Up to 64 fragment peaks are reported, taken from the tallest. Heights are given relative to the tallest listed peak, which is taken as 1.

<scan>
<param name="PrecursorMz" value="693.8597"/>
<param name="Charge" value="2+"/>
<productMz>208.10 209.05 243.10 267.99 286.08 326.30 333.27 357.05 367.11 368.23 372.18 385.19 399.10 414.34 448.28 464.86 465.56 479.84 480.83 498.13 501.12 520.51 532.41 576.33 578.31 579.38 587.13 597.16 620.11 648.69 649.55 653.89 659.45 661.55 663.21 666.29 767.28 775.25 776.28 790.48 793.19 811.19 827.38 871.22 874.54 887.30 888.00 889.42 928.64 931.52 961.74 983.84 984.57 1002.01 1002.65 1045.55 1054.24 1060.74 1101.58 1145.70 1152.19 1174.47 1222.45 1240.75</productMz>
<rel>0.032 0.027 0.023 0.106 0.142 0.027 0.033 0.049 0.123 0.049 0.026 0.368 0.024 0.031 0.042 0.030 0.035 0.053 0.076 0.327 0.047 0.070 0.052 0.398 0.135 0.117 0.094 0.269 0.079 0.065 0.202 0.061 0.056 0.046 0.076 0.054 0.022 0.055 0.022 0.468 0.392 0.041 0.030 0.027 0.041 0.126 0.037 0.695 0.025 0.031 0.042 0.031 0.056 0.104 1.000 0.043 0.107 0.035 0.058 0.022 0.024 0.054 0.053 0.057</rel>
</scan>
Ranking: {"[+42.0106]-DQVIVTIDGADAK": "tentative, 55%"}
Measured neutral mass: 1385.705 Da
Ion assignments:
* 333.27 = y3
* 576.33 = y6
* 790.48 = y8
* 889.42 = y9
* 1002.65 = y10
* 1101.58 = y11
* 286.08 = b2
* 385.19 = b3
* 498.13 = b4
* 597.16 = b5
* 1054.24 = b10
* 1240.75 = b12
* 984.57 = y10-H2O
* 267.99 = b2-H2O
* 367.11 = b3-H2O
* 1222.45 = b12-H2O
* 357.05 = a3

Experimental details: Organism of origin: Bacillus subtilis subsp. subtilis str. 168. Sample conditions: strain: 168; material: cells; medium: LB; extract: anti-FLAG affinity pull-down, in-gel tryptic digest. Proteolysis was carried out with trypsin. Instrument for these spectra: Q Exactive Plus. MS2 resolution: low (0.5 m/z tolerance).